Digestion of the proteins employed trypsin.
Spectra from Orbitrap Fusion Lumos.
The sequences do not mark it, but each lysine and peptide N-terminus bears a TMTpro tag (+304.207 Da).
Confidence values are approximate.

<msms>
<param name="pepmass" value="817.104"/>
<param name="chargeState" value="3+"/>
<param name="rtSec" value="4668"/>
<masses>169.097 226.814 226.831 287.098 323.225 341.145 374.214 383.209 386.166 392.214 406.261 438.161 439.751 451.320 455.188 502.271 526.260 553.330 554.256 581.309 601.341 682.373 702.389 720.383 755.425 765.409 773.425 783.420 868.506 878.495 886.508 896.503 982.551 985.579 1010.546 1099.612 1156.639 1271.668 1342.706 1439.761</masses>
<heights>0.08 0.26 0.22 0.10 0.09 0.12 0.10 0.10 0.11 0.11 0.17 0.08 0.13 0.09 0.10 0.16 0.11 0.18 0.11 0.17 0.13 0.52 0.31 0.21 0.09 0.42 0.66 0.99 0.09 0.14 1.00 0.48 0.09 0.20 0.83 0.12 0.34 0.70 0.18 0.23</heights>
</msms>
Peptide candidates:
1) TFETINPAN[+0.9840]GNVLATVQAAGR | 0.98
Modifications: deamidation on N9
Monoisotopic mass: 2448.2933 Da
Intensity explained: 87%
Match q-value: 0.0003
Observed mass: 2448.290 Da
Stretches of unproven order: A18-R21
Fragment ions: {"internal-PA": 169.097, "internal-N[+0.9840]GN": 287.098, "internal-PAN[+0.9840]G": 341.145, "y4+": 374.214, "internal-N[+0.9840]GNV": 386.166, "b1+": 406.261, "internal-PAN[+0.9840]GN": 455.188, "y5+": 502.271, "b2+": 553.330, "internal-PAN[+0.9840]GNV": 554.256, "y6+": 601.341, "b3+": 682.373, "y7+": 702.389, "y15++": 720.383, "a4+": 755.425, "b4-H2O+": 765.409, "y8+": 773.425, "b4+": 783.420, "y9-H2O+": 868.506, "b5-H2O+": 878.495, "y9+": 886.508, "b5+": 896.503, "a6+": 982.551, "y10+": 985.579, "b6+": 1010.546, "y11+": 1099.612, "y12+": 1156.639, "y13+": 1271.668, "y14+": 1342.706, "y15+": 1439.761}